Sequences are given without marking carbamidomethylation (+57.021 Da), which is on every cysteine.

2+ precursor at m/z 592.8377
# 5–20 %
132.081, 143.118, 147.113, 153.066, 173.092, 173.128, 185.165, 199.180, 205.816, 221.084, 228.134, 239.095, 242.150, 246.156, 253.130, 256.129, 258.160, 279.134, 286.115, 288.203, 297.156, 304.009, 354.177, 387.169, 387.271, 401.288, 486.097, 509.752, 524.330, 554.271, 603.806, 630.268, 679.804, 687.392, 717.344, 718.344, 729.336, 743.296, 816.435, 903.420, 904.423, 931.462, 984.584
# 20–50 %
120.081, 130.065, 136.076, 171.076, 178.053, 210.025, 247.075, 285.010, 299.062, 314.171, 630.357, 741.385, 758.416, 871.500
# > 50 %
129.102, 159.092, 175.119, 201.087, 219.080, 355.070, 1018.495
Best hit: AELLQGGDLLR
Chance of being right: 99%
PTMs: none
Chemical formula: C51H89N15O17
Calculated monoisotopic mass: 1183.6561 Da
Backbone bonds with an ion: 7 of 10
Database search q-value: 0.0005
Taxon: Homo sapiens
Stretches of unproven order: A1-E2, G6-D8
Explained peaks:
175.12,y1
201.09,b2
630.36,y6
758.42,y7
314.17,b3
871.50,y8
741.39,y7-NH3
173.09,a2
984.58,y9
288.20,y2
401.29,y3

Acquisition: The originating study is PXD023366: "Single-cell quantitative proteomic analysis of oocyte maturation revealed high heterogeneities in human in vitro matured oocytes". Source organism: Homo sapiens. The sample: material: oocyte (single cell); time: metaphase II; treatment: in vivo maturation. The proteins underwent trypsin digestion. Measured on Q Exactive HF (HCD).